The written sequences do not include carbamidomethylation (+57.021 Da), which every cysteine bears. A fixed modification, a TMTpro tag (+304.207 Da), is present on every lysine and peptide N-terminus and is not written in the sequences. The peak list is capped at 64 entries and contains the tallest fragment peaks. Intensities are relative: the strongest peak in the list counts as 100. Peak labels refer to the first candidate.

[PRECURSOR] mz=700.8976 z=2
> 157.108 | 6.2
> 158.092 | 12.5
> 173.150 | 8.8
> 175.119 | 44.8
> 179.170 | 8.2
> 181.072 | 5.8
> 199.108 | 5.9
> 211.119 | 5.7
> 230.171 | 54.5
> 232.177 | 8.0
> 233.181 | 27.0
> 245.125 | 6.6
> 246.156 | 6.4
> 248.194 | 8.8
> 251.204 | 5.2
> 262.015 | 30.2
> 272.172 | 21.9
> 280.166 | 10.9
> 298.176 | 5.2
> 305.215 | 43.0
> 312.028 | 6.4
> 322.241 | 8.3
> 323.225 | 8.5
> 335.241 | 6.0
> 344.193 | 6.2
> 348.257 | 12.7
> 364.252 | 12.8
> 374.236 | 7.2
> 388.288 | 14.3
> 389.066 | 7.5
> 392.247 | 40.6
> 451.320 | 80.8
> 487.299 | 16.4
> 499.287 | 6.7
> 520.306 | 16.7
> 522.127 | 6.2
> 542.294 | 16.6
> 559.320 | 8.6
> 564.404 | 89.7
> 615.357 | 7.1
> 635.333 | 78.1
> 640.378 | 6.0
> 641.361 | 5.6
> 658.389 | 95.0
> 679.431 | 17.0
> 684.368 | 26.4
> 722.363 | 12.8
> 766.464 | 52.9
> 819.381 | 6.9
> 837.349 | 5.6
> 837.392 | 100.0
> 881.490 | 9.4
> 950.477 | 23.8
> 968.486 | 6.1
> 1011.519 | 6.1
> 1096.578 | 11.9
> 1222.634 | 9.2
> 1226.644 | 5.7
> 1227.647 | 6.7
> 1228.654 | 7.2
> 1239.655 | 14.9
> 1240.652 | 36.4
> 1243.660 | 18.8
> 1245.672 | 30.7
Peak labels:
mz,ion
451.320,y1
564.404,y2
679.431,y3
766.464,y4
881.490,y5
392.247,b1
520.306,b2
635.333,b3
722.363,b4
837.392,b5
950.477,b6
819.381,b5-H2O
364.252,a1
305.215,cleaved tag
Candidate: SQDSDLK
P(correct): 99%
Monoisotopic mass: 1399.7804 Da
Share of listed intensity explained: 45%
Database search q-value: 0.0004
Neutral mass: 1399.781 Da
Residues whose order the peaks leave open: none

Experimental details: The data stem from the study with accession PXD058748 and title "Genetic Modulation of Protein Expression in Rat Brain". Organism(s): Rattus norvegicus. Recorded for this sample: material: whole brain. Digestion was done with trypsin. The instrument was Orbitrap Fusion, and the fragmentation method was HCD.